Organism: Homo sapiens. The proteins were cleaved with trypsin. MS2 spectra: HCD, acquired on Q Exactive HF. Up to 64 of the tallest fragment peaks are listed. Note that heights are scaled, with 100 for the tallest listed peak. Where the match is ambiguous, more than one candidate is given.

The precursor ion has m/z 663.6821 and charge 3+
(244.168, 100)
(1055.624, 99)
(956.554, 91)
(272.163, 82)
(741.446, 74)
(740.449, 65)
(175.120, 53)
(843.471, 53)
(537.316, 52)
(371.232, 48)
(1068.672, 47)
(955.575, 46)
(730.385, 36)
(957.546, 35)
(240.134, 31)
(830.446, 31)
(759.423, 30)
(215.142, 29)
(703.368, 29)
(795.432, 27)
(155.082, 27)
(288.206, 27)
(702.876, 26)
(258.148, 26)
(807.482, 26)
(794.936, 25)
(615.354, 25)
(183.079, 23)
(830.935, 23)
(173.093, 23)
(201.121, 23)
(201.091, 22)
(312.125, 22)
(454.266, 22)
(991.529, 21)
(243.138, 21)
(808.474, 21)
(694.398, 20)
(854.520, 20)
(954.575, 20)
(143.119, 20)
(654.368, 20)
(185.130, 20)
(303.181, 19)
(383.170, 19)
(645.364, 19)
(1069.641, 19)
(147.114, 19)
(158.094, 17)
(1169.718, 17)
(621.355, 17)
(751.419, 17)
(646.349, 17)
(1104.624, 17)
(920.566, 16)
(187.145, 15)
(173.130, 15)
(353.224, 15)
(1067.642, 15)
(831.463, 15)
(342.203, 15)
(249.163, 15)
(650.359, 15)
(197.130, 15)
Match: EAEAAIYHLQLFE(+57.02)ELR (speculative); else EAEAAIYHLQLFEE(+57.02)LR (speculative)
Annotation (first sequence): 175.120 y1 | 830.446 y13(2+) | 759.423 y11(2+) | 795.432 y12(2+)+i | 288.206 y2 | 702.876 y10(2+) | 794.936 y12(2+) | 183.079 b2-H2O | 173.093 a2 | 201.091 b2 | 312.125 b3-H2O | 991.529 y7 | 158.094 y1-NH3 | 621.355 y9(2+) | 1104.624 y8